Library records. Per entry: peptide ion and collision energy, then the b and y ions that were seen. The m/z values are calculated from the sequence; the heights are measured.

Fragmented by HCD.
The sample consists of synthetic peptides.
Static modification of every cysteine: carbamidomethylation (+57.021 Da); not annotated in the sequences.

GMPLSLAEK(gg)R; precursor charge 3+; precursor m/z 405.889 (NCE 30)
175.119 ... 0.12 y1+
189.069 ... 0.12 b2+
417.257 ... 0.21 y2+
465.772 ... 0.04 y7++
514.298 ... 0.13 y8++
546.299 ... 0.15 y3+
599.322 ... 0.03 b6+
617.337 ... 0.37 y4+
730.421 ... 0.19 y5+
817.453 ... 1.00 y6+
930.537 ... 0.25 y7+

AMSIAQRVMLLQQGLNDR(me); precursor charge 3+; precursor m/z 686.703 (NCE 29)
189.135 ... 0.07 y1+
203.085 ... 0.13 b2+
290.117 ... 0.09 b3+
304.162 ... 0.01 y2+
418.204 ... 0.08 y3+
422.717 ... 0.04 y7++
429.237 ... 0.06 b8++
479.259 ... 0.02 y8++
494.757 ... 0.08 b9++
531.289 ... 0.07 y4+
551.299 ... 0.09 b10++
588.310 ... 0.46 y5+
601.322 ... 0.02 y10++
716.369 ... 0.35 y6+
728.906 ... 0.05 y12++
735.900 ... 0.02 b13++
758.398 ... 0.04 b7+
764.410 ... 0.03 b14++
792.936 ... 0.17 y13++
828.454 ... 0.55 y14++
844.427 ... 0.30 y7+
857.466 ... 0.07 b8+
884.996 ... 0.21 y15++
928.512 ... 1.00 y16++
957.511 ... 0.13 y8+
988.507 ... 0.19 b9+
1070.595 ... 0.07 y9+
1101.591 ... 0.24 b10+
1201.636 ... 0.02 y10+
1214.675 ... 0.15 b11+
1342.733 ... 0.06 b12+

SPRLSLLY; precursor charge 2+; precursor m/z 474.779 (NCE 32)
182.081 ... 0.54 y1+
271.158 ... 0.02 b5++
295.165 ... 0.08 y2+
327.700 ... 0.01 b6++
341.193 ... 0.03 b3+
454.277 ... 0.03 b4+
541.309 ... 0.19 b5+
654.393 ... 1.00 b6+
767.477 ... 0.51 b7+

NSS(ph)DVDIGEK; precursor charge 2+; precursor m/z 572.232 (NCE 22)
147.113 ... 0.20 y1+
202.082 ... 0.58 b2+
276.155 ... 0.10 y2+
333.177 ... 0.69 y3+
369.081 ... 0.11 b3+
446.261 ... 0.47 y4+
484.108 ... 0.13 b4+
515.210 ... 0.58 y9++
561.288 ... 0.63 y5+
583.176 ... 0.14 b5+
660.356 ... 0.29 y6+
698.203 ... 0.18 b6+
775.383 ... 0.47 y7+
811.287 ... 0.08 b7+
942.382 ... 1.00 y8+
1029.414 ... 0.15 y9+